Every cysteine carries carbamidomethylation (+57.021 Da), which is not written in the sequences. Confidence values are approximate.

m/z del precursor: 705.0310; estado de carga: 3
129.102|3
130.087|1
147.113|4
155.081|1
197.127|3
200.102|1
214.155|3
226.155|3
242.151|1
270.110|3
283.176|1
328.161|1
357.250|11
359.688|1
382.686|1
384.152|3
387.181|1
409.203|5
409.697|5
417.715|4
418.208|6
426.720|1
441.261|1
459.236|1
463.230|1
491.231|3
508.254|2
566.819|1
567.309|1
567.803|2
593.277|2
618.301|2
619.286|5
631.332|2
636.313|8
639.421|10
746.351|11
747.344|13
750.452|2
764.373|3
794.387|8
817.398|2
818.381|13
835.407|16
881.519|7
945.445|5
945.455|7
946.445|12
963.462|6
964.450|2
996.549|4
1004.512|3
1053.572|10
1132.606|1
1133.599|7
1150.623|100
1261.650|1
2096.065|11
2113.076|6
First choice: QLEHQQAQPGDNQGPKPLK, 99%
Cleavages seen: 12 of 18
Protein match: LIM domain and actin-binding protein 1 isoform X1 (LOC113496135, A0A7E5VRU4)
Location: 558-576
Taxon: Trichoplusia ni
Order taken from the database: Q1-L2, E3-H4, N12-Q13, G14-K16, P17-L18
Matched peaks:
129.102|3 <y1-H2O>
130.087|1 <y1-NH3>
147.113|4 <y1>
155.081|1 <PG internal>
197.127|3 <?>
200.102|1 <QA internal>
214.155|3 <a2>
226.155|3 <PK internal>
242.151|1 <b2>
270.110|3 <PGD internal>
283.176|1 <GPK internal>
328.161|1 <QQA internal>
357.250|11 <y3>
359.688|1 <?>
382.686|1 <b6 2+>
384.152|3 <PGDN internal>
387.181|1 <?>
409.203|5 <b7-H2O 2+>
409.697|5 <b7-NH3 2+>
417.715|4 <?>
418.208|6 <b7 2+>
426.720|1 <?>
441.261|1 <y8 2+>
459.236|1 <?>
463.230|1 <?>
491.231|3 <b4-NH3>
508.254|2 <b4>
566.819|1 <?>
567.309|1 <y11-NH3 2+>
567.803|2 <?>
593.277|2 <?>
618.301|2 <b5-H2O>
619.286|5 <b5-NH3>
631.332|2 <y12-NH3 2+>
636.313|8 <b5>
639.421|10 <y6>
746.351|11 <b6-H2O>
747.344|13 <b6-NH3>
750.452|2 <y7-NH3>
764.373|3 <b6>
794.387|8 <?>
817.398|2 <b7-H2O>
818.381|13 <b7-NH3>
835.407|16 <b7>
881.519|7 <y8>
945.445|5 <?>
945.455|7 <b8-H2O>
946.445|12 <b8-NH3>
963.462|6 <b8>
964.450|2 <?>
996.549|4 <y9>
1004.512|3 <?>
1053.572|10 <y10>
1132.606|1 <y11-H2O>
1133.599|7 <y11-NH3>
1150.623|100 <y11>
1261.650|1 <y12-NH3>
2096.065|11 <?>
2113.076|6 <parent>

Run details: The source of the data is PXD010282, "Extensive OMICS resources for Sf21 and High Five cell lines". The study's record names Spodoptera frugiperda and Trichoplusia ni. Conditions of this sample: strain: High Five; material: cells; extract: tryptic peptides, high pH reversed-phase prefractionated; method: MaxQuant Andromeda peak list, HCD FTMS. Proteolysis was carried out with trypsin. Multiply charged fragments may be listed at their singly charged m/z, since the data were charge-deconvoluted.